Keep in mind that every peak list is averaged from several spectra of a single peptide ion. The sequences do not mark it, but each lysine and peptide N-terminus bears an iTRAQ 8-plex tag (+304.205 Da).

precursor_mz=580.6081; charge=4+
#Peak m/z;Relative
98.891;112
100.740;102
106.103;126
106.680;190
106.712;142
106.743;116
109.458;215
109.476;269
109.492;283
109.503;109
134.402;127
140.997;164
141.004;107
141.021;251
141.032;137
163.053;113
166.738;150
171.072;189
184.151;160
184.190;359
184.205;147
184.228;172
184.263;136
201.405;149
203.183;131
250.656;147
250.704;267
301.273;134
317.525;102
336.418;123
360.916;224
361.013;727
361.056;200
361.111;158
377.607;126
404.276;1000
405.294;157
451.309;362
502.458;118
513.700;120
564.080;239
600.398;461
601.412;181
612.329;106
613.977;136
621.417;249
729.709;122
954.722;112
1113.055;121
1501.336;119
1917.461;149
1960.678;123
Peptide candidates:
1. VPVITTVAGALATAEGIK [60%]
2. other [40%]
Annotation: 404.276 [b_1+] | 451.309 [y_1+] | 600.398 [b_3+] | 601.412 [b_3+ isotope] | 621.417 [y_3+]

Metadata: Species: Arabidopsis thaliana. How were the ions fragmented? By HCD.